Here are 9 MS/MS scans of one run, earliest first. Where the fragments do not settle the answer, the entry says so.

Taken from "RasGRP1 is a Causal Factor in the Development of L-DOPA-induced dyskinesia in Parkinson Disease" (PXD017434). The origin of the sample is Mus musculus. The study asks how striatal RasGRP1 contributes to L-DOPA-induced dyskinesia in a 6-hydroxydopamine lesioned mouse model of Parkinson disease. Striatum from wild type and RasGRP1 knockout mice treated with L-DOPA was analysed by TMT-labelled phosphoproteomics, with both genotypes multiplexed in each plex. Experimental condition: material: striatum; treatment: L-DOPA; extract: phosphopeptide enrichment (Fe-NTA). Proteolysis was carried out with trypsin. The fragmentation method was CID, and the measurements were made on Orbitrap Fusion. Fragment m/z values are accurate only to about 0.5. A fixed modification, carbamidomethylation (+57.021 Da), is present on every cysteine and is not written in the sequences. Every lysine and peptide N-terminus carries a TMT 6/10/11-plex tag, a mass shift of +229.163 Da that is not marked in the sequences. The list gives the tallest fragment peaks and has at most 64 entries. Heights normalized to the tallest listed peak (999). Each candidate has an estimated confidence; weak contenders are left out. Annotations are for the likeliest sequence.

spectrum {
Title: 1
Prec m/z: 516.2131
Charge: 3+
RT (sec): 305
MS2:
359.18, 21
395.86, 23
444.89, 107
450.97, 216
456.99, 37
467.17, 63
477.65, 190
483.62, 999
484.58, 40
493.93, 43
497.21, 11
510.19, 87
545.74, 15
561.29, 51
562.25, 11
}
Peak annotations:
y_3 +PSR	359.18
y_7(2+)	493.93
b_3 +DTD	561.29
y_7-98(2+)	444.89
prec-98(3+)	483.62
prec-18(3+)	510.19
b_3 13C	562.25
Suggested sequence: DTDHS[Phospho]RS[Phospho]PSR [55%]; or other [45%]

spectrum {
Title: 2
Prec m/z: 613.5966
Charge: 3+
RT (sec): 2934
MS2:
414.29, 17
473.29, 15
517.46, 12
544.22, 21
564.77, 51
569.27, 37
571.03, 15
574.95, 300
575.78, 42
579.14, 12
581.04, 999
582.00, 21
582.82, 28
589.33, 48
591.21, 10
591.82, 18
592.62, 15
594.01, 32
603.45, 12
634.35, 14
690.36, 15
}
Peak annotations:
y_9(2+)	544.22
b_7(2+)	574.95
prec-98(3+)	581.04
Suggested sequence: HMSS[Phospho]MEHSEEGLR [60%]; or HMS[Phospho]SMEHSEEGLR [35%]
Same sequence; the site is what is uncertain.

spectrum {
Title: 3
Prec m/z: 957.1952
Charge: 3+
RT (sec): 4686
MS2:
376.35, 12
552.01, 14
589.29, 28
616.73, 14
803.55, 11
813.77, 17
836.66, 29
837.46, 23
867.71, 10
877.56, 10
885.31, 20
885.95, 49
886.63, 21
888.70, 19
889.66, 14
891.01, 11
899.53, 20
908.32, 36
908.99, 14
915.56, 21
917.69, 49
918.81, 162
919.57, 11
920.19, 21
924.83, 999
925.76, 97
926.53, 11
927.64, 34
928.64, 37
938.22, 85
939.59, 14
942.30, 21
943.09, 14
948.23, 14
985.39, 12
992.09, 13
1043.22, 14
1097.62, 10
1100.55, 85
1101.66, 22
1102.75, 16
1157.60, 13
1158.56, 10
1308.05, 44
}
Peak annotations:
y_4	917.69
y_10(2+)	885.95
b_3 +TEE	589.29
b_8	1100.55
y_10-98(2+)	836.66
prec-98(3+)	924.83
b_8 13C	1101.66
Suggested sequence: TEEVLSPDGSPSKS[Phospho]PSKK [70%]; or TEEVLSPDGS[Phospho]PSKSPSKK [10%]; or TEEVLSPDGSPS[Phospho]KSPSKK [5%]; or other [15%]
Same sequence; the site is what is uncertain.

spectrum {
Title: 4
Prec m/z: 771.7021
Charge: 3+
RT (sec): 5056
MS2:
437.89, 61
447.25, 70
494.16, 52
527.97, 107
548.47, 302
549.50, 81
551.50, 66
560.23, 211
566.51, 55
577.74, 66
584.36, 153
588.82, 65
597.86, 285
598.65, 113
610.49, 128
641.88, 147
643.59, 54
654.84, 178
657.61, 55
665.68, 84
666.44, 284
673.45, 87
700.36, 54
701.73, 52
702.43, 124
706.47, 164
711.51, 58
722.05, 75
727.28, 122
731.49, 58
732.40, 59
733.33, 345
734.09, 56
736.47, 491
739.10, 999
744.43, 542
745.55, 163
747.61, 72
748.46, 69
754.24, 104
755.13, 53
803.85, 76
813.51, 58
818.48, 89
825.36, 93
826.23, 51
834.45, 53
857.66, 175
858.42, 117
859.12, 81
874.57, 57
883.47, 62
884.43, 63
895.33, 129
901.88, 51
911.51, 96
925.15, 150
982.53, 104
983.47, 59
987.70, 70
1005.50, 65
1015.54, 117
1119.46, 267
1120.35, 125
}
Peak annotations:
y_2 +AK	447.25
y_3 +T	548.47
y_5 +PV	744.43
y_6 +S[Phospho]	911.51
y_7 +A	982.53
y_9(2+) +PD	597.86
y_10(2+) +N	654.84
y_11(2+) +L	711.51
b_7	1005.50
b_8 +N	1119.46
b_14(2+)	883.47
y_6-98	813.51
y_7-98	884.43
b_12-98(2+)	736.47
b_8(2+) or b_9-98(2+)	560.23
b_10(2+) or y_16(3+)	666.44
prec-98(3+)	739.10
y_5 13C	745.55
y_7 13C	983.47
b_8 13C	1120.35
Suggested sequence: SHSS[Phospho]PSLNPDAS[Phospho]PVTAK [65%]; or SHS[Phospho]SPSLNPDAS[Phospho]PVTAK [20%]; or S[Phospho]HSSPSLNPDAS[Phospho]PVTAK [10%]
Same sequence; the site is what is uncertain.

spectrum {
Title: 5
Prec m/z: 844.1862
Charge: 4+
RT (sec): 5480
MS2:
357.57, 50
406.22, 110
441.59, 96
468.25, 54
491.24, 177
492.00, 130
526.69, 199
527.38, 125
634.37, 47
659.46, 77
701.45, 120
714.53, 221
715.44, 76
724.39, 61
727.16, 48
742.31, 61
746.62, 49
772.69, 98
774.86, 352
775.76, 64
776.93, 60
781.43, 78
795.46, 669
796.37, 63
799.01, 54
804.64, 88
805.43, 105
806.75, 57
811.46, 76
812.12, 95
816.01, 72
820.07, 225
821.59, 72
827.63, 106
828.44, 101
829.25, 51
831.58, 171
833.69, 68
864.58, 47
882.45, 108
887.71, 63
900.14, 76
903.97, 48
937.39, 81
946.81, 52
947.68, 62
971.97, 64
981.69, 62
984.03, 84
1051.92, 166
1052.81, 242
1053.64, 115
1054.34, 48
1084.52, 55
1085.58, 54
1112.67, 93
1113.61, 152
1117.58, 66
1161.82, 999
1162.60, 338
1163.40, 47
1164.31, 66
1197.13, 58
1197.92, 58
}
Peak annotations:
y_4	659.46
y_21(2+)	1161.82
y_21(3+)	774.86
y_22(2+) +A	1197.13
y_23(3+) +V	831.58
b_6	714.53
b_7 +P	811.46
b_8 +A	882.45
b_9 +V	981.69
b_10 +A	1052.81
y_21-98(2+)	1112.67
b_8-18	864.58
b_6 13C	715.44
b_10 13C	1053.64
Suggested sequence: AEAAAAPAVAPGPAQPGHVSPTPATTS[Phospho]PGEK [30%]; or AEAAAAPAVAPGPAQPGHVS[Phospho]PTPATTSPGEK [25%]; or AEAAAAPAVAPGPAQPGHVSPT[Phospho]PATTSPGEK [15%]; or AEAAAAPAVAPGPAQPGHVSPTPATT[Phospho]SPGEK [10%]; or other [20%]
Same sequence; the site is what is uncertain.

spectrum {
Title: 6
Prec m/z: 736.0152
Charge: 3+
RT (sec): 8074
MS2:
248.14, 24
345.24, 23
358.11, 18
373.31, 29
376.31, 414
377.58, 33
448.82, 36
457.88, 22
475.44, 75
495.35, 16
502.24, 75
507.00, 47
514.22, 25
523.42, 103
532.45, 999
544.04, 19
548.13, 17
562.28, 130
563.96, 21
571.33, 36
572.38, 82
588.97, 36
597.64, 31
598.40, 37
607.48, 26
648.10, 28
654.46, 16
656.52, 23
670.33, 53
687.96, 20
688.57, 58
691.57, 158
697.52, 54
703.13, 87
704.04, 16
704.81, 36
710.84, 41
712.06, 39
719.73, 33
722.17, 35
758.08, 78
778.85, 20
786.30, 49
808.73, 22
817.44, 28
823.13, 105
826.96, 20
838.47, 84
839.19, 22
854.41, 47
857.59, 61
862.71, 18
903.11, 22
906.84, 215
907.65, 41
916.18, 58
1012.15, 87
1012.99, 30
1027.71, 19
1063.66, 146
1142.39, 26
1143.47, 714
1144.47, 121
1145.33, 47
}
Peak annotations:
y_1 +K	376.31
y_2 +V	475.44
y_3 +S	562.28
y_4 +E	691.57
y_5 +F	838.47
y_7 +PQ	1063.66
y_7(2+)	532.45
y_10(2+) +PEM	710.84
b_5	786.30
b_8 +PEM	1143.47
b_8(2+)	572.38
b_12(2+)	823.13
b_7-98(2+)	457.88
b_13-98(2+)	817.44
b_14-18(2+)	906.84
b_8-98(2+) or y_7-18(2+)	523.42
b_8 13C	1144.47
Suggested sequence: GACST[Phospho]PEMPQFESVK [55%]; or GACS[Phospho]TPEMPQFESVK [40%]
Same sequence; the site is what is uncertain.

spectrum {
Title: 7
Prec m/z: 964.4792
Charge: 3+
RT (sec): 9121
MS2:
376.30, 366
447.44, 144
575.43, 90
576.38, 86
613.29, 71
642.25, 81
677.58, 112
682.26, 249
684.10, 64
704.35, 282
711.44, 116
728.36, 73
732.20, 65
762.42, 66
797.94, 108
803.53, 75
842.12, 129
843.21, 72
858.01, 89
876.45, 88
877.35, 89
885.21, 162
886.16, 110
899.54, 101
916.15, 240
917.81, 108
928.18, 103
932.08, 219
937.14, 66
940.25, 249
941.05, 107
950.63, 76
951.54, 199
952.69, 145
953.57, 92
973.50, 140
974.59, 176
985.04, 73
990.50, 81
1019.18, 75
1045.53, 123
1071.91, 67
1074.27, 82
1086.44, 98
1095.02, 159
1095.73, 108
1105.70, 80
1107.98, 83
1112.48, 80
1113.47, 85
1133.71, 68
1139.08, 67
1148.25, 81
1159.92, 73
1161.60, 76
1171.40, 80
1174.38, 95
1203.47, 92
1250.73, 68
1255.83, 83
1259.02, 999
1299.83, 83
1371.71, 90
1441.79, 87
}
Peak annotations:
y_1 +K	376.30
y_2 +A	447.44
y_3 +Q	575.43
y_4 +E	704.35
y_5 +V	803.53
y_7 +GL	973.50
b_5	728.36
b_12	1441.79
b_23(2+)	1259.02
y_6-17	899.54
b_4-18	613.29
b_22-98(2+)	1174.38
prec-98(3+)	932.08
Suggested sequence: QTTAPAT[Phospho]MSTAASGTTMGLVEQAK [25%]; or QTTAPATMS[Phospho]TAASGTTMGLVEQAK [15%]; or QTT[Phospho]APATMSTAASGTTMGLVEQAK [10%]; or QT[Phospho]TAPATMSTAASGTTMGLVEQAK [10%]; or other [40%]
Same sequence; the site is what is uncertain.

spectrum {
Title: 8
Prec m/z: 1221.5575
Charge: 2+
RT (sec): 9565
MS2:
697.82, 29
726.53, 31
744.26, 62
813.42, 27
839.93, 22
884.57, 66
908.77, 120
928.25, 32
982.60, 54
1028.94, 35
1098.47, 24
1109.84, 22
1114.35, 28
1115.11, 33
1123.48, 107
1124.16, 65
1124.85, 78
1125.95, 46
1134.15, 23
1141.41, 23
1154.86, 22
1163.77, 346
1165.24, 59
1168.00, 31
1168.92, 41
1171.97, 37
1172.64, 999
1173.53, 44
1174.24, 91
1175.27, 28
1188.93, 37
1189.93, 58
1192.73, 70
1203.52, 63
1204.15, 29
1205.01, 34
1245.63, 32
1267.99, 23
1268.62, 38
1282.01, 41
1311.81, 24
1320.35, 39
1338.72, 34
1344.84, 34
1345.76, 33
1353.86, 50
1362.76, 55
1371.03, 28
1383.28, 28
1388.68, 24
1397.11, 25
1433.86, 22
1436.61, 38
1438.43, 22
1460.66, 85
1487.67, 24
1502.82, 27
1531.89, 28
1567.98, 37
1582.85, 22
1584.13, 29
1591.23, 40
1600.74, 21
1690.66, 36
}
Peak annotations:
y_6	744.26
y_8 +AS[Phospho]	982.60
y_12	1436.61
b_11	1460.66
b_12 +A	1531.89
y_7-98	813.42
y_8-98	884.57
y_12-98	1338.72
b_7-98	908.77
b_11-98	1362.76
b_12-98	1433.86
b_13-98	1600.74
prec-98(2+)	1172.64
Suggested sequence: TPPSNLS[Phospho]PIEDAS[Phospho]PTEELR [80%]; or T[Phospho]PPSNLSPIEDAS[Phospho]PTEELR [5%]; or other [15%]
Same sequence; the site is what is uncertain.

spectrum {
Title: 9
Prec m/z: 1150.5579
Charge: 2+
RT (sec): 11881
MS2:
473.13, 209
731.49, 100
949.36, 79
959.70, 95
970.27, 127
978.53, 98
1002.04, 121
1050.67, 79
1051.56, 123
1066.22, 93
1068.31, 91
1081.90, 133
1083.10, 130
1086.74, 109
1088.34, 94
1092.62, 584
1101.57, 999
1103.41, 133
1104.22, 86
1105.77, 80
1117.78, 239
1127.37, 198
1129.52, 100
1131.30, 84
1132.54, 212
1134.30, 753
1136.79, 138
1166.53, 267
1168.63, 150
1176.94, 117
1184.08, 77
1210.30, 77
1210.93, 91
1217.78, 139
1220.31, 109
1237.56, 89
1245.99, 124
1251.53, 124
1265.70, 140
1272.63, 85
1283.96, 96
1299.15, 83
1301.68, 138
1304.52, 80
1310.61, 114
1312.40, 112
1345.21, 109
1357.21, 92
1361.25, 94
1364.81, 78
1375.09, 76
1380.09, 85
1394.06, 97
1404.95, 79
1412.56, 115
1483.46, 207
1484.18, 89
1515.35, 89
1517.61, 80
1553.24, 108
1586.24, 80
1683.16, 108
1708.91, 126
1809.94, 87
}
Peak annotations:
y_8	1134.30
b_11	1483.46
b_8-98	1068.31
y_2 or b_3-98	473.13
prec-98(2+)	1101.57
Suggested sequence: S[Phospho]SSMSYVDGFIGTWPK [25%]; or SSS[Phospho]MSYVDGFIGTWPK [25%]; or SS[Phospho]SMSYVDGFIGTWPK [25%]; or SSSMS[Phospho]YVDGFIGTWPK [15%]
Same sequence; the site is what is uncertain.